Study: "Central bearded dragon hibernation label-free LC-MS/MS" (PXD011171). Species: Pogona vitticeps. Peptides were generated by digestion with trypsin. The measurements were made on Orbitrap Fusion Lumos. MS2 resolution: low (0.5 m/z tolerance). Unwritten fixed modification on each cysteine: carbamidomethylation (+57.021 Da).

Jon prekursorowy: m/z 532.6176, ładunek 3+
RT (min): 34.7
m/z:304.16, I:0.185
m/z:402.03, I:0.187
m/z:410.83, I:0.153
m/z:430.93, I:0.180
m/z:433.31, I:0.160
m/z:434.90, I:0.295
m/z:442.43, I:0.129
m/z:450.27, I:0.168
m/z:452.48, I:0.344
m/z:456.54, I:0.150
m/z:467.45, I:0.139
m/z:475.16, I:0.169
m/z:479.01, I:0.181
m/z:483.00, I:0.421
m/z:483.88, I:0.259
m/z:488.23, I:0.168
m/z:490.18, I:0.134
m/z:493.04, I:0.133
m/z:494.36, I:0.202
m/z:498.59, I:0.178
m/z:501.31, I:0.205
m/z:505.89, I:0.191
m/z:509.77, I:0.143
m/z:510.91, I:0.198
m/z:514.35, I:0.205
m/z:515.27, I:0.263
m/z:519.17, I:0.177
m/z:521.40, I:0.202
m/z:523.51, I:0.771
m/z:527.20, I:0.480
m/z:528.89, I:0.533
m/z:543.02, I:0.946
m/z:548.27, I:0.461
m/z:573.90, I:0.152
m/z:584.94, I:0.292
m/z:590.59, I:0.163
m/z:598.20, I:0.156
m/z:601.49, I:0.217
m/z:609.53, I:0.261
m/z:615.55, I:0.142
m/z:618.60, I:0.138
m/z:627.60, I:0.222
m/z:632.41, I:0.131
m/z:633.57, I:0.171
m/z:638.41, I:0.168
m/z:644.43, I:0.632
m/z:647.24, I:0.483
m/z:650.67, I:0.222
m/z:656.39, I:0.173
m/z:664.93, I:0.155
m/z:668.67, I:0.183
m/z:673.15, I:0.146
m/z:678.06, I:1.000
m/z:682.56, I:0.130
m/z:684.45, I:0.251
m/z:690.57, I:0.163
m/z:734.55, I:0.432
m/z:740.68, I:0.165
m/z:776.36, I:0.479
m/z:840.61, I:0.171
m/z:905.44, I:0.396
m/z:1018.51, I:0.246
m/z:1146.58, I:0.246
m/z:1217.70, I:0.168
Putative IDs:
* KLHAKIEEVDEER, probability 0.99
Modified residues: none
Precursor error: -0.3 ppm
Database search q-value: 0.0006
Protein match: Troponin I, fast skeletal muscle (TNNI2, A0ABM5F8N1)
Taxon: Pogona vitticeps
Residues whose order the peaks leave open: D10-E11, E12-R13
What each peak is: y2+ at 304.16, b7++ at 410.83, y3+ or b4-NH3+ at 433.31, b4+ at 450.27, y11+++ at 452.48, y8++ at 509.77, y4+ at 548.27, y10++ at 609.53, y5+ at 647.24, y11++ at 678.06, y12++ at 734.55, y6+ at 776.36, y7+ at 905.44, y8+ at 1018.51, y9+ at 1146.58, y10+ at 1217.70